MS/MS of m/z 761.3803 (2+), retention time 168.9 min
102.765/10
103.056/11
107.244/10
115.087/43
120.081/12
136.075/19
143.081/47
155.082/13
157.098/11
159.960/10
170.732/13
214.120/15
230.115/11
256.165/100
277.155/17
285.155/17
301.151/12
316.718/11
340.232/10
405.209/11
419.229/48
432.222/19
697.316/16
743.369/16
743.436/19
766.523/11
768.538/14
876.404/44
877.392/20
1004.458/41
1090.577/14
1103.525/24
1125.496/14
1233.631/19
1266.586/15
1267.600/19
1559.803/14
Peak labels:
432.222	y4
876.404	y8
1004.458	y9
1103.525	y10
1266.586	y11
143.081	b1
256.165	b2
419.229	b3
743.369	b6-H2O
115.087	a1
277.155	int(LY)
136.075	immonium Y
1267.600	y11 isotope
Leading candidate: [Carbamyl]-VLYVQDSLEGEAR (almost certain, 99%)
Molecular formula: C65H104N18O24 | Theoretical neutral mass: 1520.7471 Da | Error: -0.7 ppm | Cleavages seen: 6 of 12 | Order not shown by the fragments: D6-E9, G10-R13

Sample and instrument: Species: Homo sapiens. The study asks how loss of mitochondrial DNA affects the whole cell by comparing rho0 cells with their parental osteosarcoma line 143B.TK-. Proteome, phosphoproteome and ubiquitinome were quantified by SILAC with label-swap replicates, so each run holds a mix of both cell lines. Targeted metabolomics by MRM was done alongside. Proteins were proteolysed with trypsin. How were the ions fragmented? By HCD.